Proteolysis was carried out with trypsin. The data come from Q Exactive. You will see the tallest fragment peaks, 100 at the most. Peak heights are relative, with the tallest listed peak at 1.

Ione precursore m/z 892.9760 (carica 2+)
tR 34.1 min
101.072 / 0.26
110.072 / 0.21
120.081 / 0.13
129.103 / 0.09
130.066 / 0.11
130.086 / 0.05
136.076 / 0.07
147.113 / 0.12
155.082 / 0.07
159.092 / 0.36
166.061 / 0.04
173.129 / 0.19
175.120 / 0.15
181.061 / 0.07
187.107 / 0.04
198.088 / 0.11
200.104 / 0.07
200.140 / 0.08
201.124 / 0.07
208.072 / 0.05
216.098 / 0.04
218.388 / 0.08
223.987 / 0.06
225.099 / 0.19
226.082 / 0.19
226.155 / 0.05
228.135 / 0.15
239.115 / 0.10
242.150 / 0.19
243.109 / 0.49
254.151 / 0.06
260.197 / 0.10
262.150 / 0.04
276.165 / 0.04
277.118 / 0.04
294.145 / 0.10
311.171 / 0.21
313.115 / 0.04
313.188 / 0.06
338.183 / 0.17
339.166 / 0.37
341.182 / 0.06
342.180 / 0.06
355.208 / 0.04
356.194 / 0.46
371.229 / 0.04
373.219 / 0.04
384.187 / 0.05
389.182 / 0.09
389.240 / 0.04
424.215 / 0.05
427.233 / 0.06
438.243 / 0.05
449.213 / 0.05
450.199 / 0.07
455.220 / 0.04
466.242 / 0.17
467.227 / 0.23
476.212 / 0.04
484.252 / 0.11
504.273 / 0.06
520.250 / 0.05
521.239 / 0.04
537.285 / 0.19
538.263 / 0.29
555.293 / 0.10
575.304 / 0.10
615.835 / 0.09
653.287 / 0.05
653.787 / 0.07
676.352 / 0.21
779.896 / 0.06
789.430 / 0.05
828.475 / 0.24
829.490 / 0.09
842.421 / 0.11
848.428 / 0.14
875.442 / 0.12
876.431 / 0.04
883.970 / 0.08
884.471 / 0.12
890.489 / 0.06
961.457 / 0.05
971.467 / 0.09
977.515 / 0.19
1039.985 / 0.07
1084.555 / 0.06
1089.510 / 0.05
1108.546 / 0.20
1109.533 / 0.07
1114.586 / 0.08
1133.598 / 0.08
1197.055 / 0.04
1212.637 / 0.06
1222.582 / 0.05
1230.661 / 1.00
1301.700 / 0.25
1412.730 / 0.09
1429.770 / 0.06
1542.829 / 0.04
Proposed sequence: QNLQAPGVSTITADEIK - 99%
PTMs: none
Chemical formula: C76H129N21O28
Monoisotopic mass: 1783.9316 Da
Precursor error: +3.3 ppm
Bond coverage: 13 of 16
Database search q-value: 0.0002
Observed mass: 1783.937 Da
Fragment annotation: {"y12": 1230.66, "b2": 243.11, "b3": 356.19, "b3-NH3": 339.17, "b5-NH3": 538.26, "a1": 101.07, "y13": 1301.70, "b4-NH3": 467.23, "y6": 676.35, "int. LQ": 242.15, "y9": 977.52, "b2-NH3": 226.08, "b2-H2O": 225.10, "b3-H2O": 338.18, "b4-H2O": 466.24, "int. NL": 228.14, "y1": 147.11, "prec-H2O++ 13C": 884.47, "b4": 484.25, "y5": 575.30, "b5": 555.29, "y2": 260.20, "y1-H2O": 129.10, "y14-NH3": 1412.73, "y12++": 615.84, "y11": 1133.60, "prec-H2O++": 883.97, "int. NL-CO": 200.14, "int. QA": 200.10, "int. PG": 155.08, "y8": 890.49, "int. LQA": 313.19, "int. NLQA": 427.23, "int. PGVS": 341.18, "y12-H2O": 1212.64, "int. PGV": 254.15, "y1-NH3": 130.09, "y7": 789.43, "y3-H2O": 371.23, "y3": 389.24, "y15": 1542.83, "int. VS": 187.11}